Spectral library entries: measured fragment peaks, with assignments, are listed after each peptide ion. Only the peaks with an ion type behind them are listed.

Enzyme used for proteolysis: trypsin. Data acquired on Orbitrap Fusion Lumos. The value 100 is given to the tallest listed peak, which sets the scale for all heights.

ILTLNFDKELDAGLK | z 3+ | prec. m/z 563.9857
147.113[21.8] <y(1)+>;159.112[8.7] <y(3)++>;199.180[62.2] <a(2)+>;227.175[25.9] <b(2)+>;260.196[7.2] <y(2)+>;329.182[11.9] <internal TLN>
388.255[31.5] <y(4)+>;503.281[12.7] <y(5)+>;568.302[7.3] <y(10)++>;616.365[10.2] <y(6)+>;745.406[12.7] <y(7)+>;873.497[12.3] <y(8)+>
988.530[21.5] <y(9)+>;1135.589[14.3] <y(10)+>;1249.638[73.1] <y(11)+>;1362.724[30.3] <y(12)+>;1463.772[100.0] <y(13)+>;1576.853[28.9] <y(14)+>
Confidence in the match: near certain, 99%

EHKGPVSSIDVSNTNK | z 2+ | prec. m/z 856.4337
202.081[11.7] <internal SN>;216.097[7.1] <internal NT>;239.113[10.6] <a(2)+>;244.129[19.7] <y(2)-NH3+>;249.097[100.0] <b(2)-H2O+>;261.155[22.2] <y(2)+>
266.160[19.6] <internal HK>;267.108[95.9] <b(2)+>;362.203[21.5] <y(3)+>;377.192[16.3] <b(3)-H2O+>;395.202[21.3] <b(3)+>;434.212[18.9] <b(4)-H2O+>
452.224[18.9] <b(4)+>;476.242[13.4] <y(4)+>;563.274[46.4] <y(5)+>;630.330[15.6] <b(6)-H2O+>;662.345[33.3] <y(6)+>;723.376[16.5] <y(14)++>
777.374[29.4] <y(7)+>;890.461[14.5] <y(8)+>;977.479[19.6] <y(9)+>;1032.520[14.2] <b(10)-H2O+>;1064.527[22.6] <y(10)+>;1260.631[40.8] <y(12)+>
1300.620[22.4] <y(13)-NH3+>;1317.655[55.8] <y(13)+>;1445.760[23.8] <y(14)+>
Confidence in the match: near certain, 99%

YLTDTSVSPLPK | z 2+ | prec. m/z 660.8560
129.102[6.7] <y(1)-H2O+>;136.075[68.9] <Y immonium>;147.112[5.9] <y(1)+>;171.076[2.8] <internal TS-H2O>;183.149[2.8] <internal PL-CO>;185.092[2.8] <internal SP>
187.144[2.2] <internal LT-CO>;189.087[3.9] <internal TS>;211.144[2.5] <internal PL>;215.138[4.2] <internal LT>;217.081[7.7] <internal TD>;226.155[7.0] <y(2)-H2O+>
244.165[57.0] <y(2)+>;249.159[87.0] <a(2)+>;277.155[24.3] <b(2)+>;298.176[2.9] <internal SPL>;300.119[2.5] <internal TDT-H2O>;318.130[4.2] <internal TDT>
357.250[3.3] <y(3)+>;378.202[2.9] <b(3)+>;454.303[34.7] <y(4)+>;514.265[4.4] <y(10)-NH3++>;541.334[31.2] <y(5)+>;640.402[14.7] <y(6)+>
727.435[24.8] <y(7)+>;828.482[33.0] <y(8)+>;925.498[4.5] <y(9)-H2O+>;943.509[31.9] <y(9)+>;1026.543[10.3] <y(10)-H2O+>;1044.561[100.0] <y(10)+>
1139.627[4.2] <y(11)-H2O+>;1157.638[9.7] <y(11)+>
Confidence in the match: near certain, 99%

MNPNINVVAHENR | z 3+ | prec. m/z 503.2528
175.119[7.1] <y(1)+>;200.139[9.6] <internal NI-CO>;212.103[41.9] <internal NP>;214.119[3.9] <internal NV>;218.096[4.1] <a(2)+>;228.135[9.5] <internal NI>
229.065[14.6] <b(2)-NH3+>;246.091[16.2] <b(2)+>;289.162[16.2] <y(2)+>;325.187[11.1] <internal PNI>;342.178[3.5] <internal NIN>;418.206[11.2] <y(3)+>
439.231[17.9] <internal NPNI>;538.299[12.4] <internal PNINV>;555.264[43.7] <y(4)+>;609.279[4.4] <y(5)-NH3+>;626.301[84.4] <y(5)+>;725.369[92.8] <y(6)+>
824.438[42.7] <y(7)+>;921.452[8.3] <y(8)-NH3+>;938.481[100.0] <y(8)+>;1051.564[56.4] <y(9)+>;1148.586[13.5] <y(10)-NH3+>;1165.610[37.1] <y(10)+>
1245.629[17.7] <y(11)-NH3+>;1262.661[58.9] <y(11)+>
Confidence in the match: near certain, 99%